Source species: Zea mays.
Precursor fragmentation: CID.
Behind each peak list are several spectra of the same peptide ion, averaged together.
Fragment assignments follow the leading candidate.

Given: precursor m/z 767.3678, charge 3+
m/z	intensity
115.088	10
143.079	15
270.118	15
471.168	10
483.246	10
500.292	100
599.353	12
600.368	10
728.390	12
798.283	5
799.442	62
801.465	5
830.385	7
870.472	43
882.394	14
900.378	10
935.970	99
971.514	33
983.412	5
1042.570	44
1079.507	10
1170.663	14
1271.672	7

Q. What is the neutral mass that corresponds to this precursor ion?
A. Applying (m/z − 1.00728) × 3 yields 2299.082 Da.

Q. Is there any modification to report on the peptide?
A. No.

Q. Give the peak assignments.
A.
ion	m/z
y4	500.292
y17^2+	935.970
y7	799.442
y10	1042.570
y8	870.472
y9	971.514
b2	143.079
y11	1170.663
y5	599.353
y6	728.390
a2	115.088
int EPDE	471.168
y4-17	483.246
b9	900.378
y20^2+	1079.507
y12	1271.672

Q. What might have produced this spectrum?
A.
1. AAASEPDEEETKATAAEVPVER [99%]

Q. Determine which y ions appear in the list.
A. y4, y5, y6, y7, y8, y9, y10, y11, y12, y17 and y20.

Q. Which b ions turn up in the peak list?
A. b2 and b9.